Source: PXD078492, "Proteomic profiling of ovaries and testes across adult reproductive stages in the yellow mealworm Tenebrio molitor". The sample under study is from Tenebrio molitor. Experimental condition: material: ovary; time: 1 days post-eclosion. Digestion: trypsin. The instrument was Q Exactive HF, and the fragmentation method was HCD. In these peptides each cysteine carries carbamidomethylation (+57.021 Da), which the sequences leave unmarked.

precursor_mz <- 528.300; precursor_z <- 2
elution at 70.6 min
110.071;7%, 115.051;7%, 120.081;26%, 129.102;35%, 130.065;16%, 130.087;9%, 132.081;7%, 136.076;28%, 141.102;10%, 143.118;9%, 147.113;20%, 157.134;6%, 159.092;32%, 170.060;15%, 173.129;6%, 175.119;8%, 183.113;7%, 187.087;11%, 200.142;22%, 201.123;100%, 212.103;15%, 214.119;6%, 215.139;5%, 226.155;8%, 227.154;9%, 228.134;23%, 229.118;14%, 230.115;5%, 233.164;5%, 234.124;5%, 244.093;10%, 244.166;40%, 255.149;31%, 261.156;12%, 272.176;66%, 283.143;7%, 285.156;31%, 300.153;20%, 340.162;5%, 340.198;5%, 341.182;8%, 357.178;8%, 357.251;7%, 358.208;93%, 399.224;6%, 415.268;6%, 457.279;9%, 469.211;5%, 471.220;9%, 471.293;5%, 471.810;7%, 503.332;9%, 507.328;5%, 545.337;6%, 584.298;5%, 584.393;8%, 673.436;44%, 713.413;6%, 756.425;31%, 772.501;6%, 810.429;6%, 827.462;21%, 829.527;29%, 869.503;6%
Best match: WIGEIVPNK (near certain)
Modifications: none
Molecular formula: C50H78N12O13
Calculated mass: 1054.5811 Da
Intensity explained: 34%
Cleavages seen: 6 of 8
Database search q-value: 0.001
Protein: Uncharacterized protein (GEV33_007618, A0A8J6HIV6)
Precursor neutral mass: 1054.585 Da
Residues the ladder does not order: G3-I5
Annotated peaks:
110.071;7% n/a, 115.051;7% n/a, 120.081;26% n/a, 129.102;35% y1-H2O, 130.065;16% n/a, 130.087;9% y1-NH3, 132.081;7% n/a, 136.076;28% n/a, 141.102;10% n/a, 143.118;9% n/a, 147.113;20% y1, 157.134;6% n/a, 159.092;32% Imm-W, 170.060;15% n/a, 173.129;6% n/a, 175.119;8% n/a, 183.113;7% n/a, 187.087;11% n/a, 200.142;22% n/a, 201.123;100% n/a, 212.103;15% n/a, 214.119;6% n/a, 215.139;5% n/a, 226.155;8% n/a, 227.154;9% n/a, 228.134;23% n/a, 229.118;14% n/a, 230.115;5% n/a, 233.164;5% n/a, 234.124;5% n/a, 244.093;10% n/a, 244.166;40% n/a, 255.149;31% n/a, 261.156;12% y2, 272.176;66% a2, 283.143;7% n/a, 285.156;31% n/a, 300.153;20% int. IGE, 340.162;5% n/a, 340.198;5% y3-H2O, 341.182;8% y3-NH3, 357.178;8% n/a, 357.251;7% n/a, 358.208;93% y3, 399.224;6% int. GEIV, 415.268;6% n/a, 457.279;9% y4, 469.211;5% n/a, 471.220;9% n/a, 471.293;5% n/a, 471.810;7% n/a, 503.332;9% n/a, 507.328;5% n/a, 545.337;6% n/a, 584.298;5% n/a, 584.393;8% n/a, 673.436;44% n/a, 713.413;6% n/a, 756.425;31% y7, 772.501;6% n/a, 810.429;6% n/a, 827.462;21% n/a, 829.527;29% n/a, 869.503;6% y8